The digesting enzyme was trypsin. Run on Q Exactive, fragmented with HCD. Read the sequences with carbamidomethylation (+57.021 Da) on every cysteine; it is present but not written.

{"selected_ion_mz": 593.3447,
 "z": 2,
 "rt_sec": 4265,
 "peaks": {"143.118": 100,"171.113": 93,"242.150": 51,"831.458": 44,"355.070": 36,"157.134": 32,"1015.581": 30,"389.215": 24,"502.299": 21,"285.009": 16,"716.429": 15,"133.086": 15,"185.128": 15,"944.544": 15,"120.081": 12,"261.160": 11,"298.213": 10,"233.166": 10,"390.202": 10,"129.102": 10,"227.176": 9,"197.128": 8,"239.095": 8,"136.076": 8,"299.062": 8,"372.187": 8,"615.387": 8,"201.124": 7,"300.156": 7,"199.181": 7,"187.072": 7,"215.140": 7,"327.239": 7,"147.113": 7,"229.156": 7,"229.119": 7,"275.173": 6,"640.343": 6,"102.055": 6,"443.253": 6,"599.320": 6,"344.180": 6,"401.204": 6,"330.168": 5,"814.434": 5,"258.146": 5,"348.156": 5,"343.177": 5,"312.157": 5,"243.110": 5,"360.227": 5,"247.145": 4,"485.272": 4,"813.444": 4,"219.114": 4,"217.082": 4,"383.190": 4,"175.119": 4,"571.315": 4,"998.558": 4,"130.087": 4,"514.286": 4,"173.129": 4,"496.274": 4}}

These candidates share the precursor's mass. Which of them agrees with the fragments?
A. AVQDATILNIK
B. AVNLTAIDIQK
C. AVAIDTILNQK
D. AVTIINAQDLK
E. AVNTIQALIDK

C, AVAIDTILNQK. The matched b and y ions number 3 for A, 4 for B, 12 for C, 3 for D and 3 for E.

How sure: 0.99
Identified fragments: y_1 147.113; y_2 275.173; y_3 389.215; y_4 502.299; y_5 615.387; y_6 716.429; y_7 831.458; y_8 944.544; y_9 1015.581; b_2 171.113; b_3 242.150; b_6 571.315; y_1-H2O 129.102; y_1-NH3 130.087; y_2-NH3 258.146; y_3-NH3 372.187; y_4-NH3 485.272; y_7-H2O 813.444; y_7-NH3 814.434; y_9-NH3 998.558; a_2 143.118; internal AI-CO 157.134; internal AI 185.128; internal TI-H2O 197.128; internal IL-CO 199.181; internal ID-CO 201.124; internal TI 215.140; internal DT 217.082; internal IL 227.176; internal ID 229.119; internal NQ 243.110; internal AID 300.156; internal IDT-H2O 312.157; internal IDT 330.168; internal AIDT 401.204; internal IDTI 443.253